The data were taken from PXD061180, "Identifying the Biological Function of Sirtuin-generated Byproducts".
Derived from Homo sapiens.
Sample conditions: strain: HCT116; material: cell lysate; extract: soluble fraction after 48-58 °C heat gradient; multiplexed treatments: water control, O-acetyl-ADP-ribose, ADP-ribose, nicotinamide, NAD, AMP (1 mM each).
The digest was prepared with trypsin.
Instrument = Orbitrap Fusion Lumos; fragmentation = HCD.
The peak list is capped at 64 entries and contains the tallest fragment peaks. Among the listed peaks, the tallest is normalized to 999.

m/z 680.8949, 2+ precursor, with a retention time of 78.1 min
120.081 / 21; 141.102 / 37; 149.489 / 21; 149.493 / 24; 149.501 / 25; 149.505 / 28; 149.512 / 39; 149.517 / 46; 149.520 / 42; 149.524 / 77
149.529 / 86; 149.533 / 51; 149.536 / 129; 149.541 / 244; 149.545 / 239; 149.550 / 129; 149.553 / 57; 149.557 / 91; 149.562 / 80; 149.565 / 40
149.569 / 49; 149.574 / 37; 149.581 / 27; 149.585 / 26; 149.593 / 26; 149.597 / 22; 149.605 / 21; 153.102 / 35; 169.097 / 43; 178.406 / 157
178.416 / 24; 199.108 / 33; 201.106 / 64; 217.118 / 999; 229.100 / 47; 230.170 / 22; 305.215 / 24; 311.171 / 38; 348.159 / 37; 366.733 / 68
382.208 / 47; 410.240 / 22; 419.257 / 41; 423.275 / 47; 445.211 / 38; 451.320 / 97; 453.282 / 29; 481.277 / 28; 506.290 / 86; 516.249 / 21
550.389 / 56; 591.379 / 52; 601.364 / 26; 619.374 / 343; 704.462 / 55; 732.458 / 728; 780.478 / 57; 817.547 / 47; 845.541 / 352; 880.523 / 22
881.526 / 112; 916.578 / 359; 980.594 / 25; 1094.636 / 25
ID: [TMTpro]-NSLLIAPMPT 99%
Backbone bonds with an ion: 8 of 9; Taxon: Homo sapiens; Observed mass: 1359.775 Da; Termini: one end was not made by the enzyme; Residues whose order the peaks leave open: P9-T10
Assignments: int. AP-CO = 141.102 | int. AP = 169.097 | y2-H2O+ = 199.108 | int. PM-CO = 201.106 | y2+ = 217.118 | int. PM = 229.100 | cleaved tag = 305.215 | y3+ = 348.159 | b1+ = 419.257 | y4+ = 445.211 | b2+ = 506.290 | y5+ = 516.249 | a3+ = 591.379 | b3-H2O+ = 601.364 | b3+ = 619.374 | a4+ = 704.462 | b4+ = 732.458 | a5+ = 817.547 | b5+ = 845.541 | b6+ = 916.578